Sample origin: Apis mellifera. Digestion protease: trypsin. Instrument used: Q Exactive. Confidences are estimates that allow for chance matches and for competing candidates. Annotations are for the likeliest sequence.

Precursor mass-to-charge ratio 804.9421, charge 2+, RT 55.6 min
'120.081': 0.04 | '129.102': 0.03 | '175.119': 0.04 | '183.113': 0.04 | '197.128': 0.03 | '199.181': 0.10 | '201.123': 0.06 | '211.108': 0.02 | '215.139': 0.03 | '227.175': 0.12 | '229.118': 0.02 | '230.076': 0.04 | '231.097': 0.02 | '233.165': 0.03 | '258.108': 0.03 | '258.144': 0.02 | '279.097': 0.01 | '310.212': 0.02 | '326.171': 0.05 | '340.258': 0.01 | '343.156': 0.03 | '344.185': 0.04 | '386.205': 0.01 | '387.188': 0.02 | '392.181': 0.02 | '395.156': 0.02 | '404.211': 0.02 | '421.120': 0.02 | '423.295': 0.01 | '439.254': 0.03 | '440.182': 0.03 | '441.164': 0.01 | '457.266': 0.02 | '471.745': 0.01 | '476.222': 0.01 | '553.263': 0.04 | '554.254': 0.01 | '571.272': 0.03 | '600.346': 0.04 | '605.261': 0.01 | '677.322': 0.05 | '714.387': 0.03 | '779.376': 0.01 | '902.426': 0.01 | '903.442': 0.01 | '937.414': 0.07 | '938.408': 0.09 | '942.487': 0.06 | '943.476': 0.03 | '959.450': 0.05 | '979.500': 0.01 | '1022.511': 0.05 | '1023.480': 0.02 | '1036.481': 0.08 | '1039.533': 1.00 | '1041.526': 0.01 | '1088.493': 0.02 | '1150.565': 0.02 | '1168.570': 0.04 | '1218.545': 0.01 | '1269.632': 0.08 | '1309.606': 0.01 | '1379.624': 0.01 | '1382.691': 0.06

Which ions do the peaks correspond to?
| m/z | ion |
|---|---|
| 175.119 | y1 |
| 197.128 | internal LT-18 |
| 199.181 | a2 |
| 215.139 | internal LT |
| 227.175 | b2 |
| 231.097 | internal TE |
| 340.258 | b3 |
| 423.295 | b4-18 |
| 457.266 | internal LLTE |
| 471.745 | y8^2 |
| 600.346 | y5 |
| 714.387 | y6 |
| 942.487 | y8 |
| 1022.511 | y9-17 |
| 1039.533 | y9 |
| 1150.565 | y10-18 |
| 1168.570 | y10 |
| 1269.632 | y11 |
| 1382.691 | y12 |

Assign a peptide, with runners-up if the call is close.
1. ILLTEPPMNPITNR	confident
Probable co-eluting peptide: EVDNLVMEC[Carbamidomethyl]LQEK (2+, m/z 803.88): b2 229.118, y3 404.211, b5 571.272, y5 677.322, y7 937.414, y8 1036.481